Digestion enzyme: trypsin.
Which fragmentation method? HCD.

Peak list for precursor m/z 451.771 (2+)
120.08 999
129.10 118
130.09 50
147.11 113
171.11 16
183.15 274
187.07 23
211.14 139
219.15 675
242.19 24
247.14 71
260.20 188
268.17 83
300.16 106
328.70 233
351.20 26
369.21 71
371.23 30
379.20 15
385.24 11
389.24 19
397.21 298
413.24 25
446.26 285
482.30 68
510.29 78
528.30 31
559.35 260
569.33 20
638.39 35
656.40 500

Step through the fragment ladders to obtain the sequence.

Charge 2+ and m/z 451.771 put the neutral mass of the precursor at 901.527 Da.

We read the y series from the C-terminus, starting from water plus a proton (19.018):
y1 147.11: +128.09 = K
y2 260.20: +113.09 = L/I
y3 389.24: +129.04 = E
y4 446.26: +57.02 = G
y5 559.35: +113.09 = L/I
y6 656.40: +97.05 = P
The last y ion falls 246.13 short of MH+, which corresponds to a gap consistent with F + V

So far the sequence reads <246.13>PLGELK, with masses in place of the unread parts. Mass does not tell L from I, so L stands for either.

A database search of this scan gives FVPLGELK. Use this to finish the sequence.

246.13 = FV (calculated 246.137)
Whole peptide: calculated 901.527 Da, measured 901.527.

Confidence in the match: very high
Annotation: {"y_1 +K": 147.11, "y_2 +L": 260.20, "y_3 +E": 389.24, "y_4 +G": 446.26, "y_5 +L": 559.35, "y_6 +P": 656.40, "y_6(2+)": 328.70, "b_2 +FV": 247.14, "y_1-H2O": 129.10, "y_1-NH3": 130.09, "y_2-H2O": 242.19, "y_3-H2O": 371.23, "y_6-H2O": 638.39, "a_2": 219.15, "int LG": 171.11, "int PL-CO": 183.15, "int GE": 187.07, "int PL": 211.14, "int PLG": 268.17, "int LGE": 300.16, "int PLGE": 397.21, "int LGEL": 413.24, "int PLGEL": 510.29, "immonium F": 120.08}